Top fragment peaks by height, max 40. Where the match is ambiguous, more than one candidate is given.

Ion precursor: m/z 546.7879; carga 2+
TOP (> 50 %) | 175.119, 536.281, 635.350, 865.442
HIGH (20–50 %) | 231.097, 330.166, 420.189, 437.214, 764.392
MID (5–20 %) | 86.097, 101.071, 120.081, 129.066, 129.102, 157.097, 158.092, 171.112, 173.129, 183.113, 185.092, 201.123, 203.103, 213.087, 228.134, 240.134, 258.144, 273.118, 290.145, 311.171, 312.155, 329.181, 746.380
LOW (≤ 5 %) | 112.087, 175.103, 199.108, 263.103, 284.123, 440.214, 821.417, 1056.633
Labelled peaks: 101.071 is a2 | 112.087 is Imm-R-NH3 | 120.081 is Imm-F | 129.066 is b2 | 129.102 is int GV-CO | 157.097 is int GV | 158.092 is y1-NH3 | 173.129 is int VT-CO | 175.119 is y1 | 183.113 is int VT-H2O | 201.123 is int VT | 203.103 is int TE-CO | 213.087 is int TE-H2O | 228.134 is b3 | 231.097 is int TE | 240.134 is int GVT-H2O | 258.144 is int GVT | 263.103 is int FD | 273.118 is y2-NH3 | 290.145 is y2 | 311.171 is b4-H2O | 312.155 is int VTE-H2O | 329.181 is b4 | 330.166 is int VTE | 420.189 is y3-NH3 | 437.214 is y3 | 440.214 is b5-H2O | 536.281 is y4 | 635.350 is y5 | 746.380 is y6-H2O | 764.392 is y6 | 865.442 is y7
Best hit: AGVTEVVFDR
Match probability: 99%
Mods: none
Calculated monoisotopic mass: 1091.5611 Da
Precursor mass error: +0.1 ppm
Cleavages seen: 8 of 9
Protein match: Large ribosomal subunit protein uL18 (rplR, A0A1I7NCS4)
Location: 88-97

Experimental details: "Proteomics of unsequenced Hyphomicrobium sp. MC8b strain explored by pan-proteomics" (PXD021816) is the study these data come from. Taxonomy: Hyphomicrobium sp. MC8b. The digest was prepared with trypsin. Spectrometer: Q Exactive HF.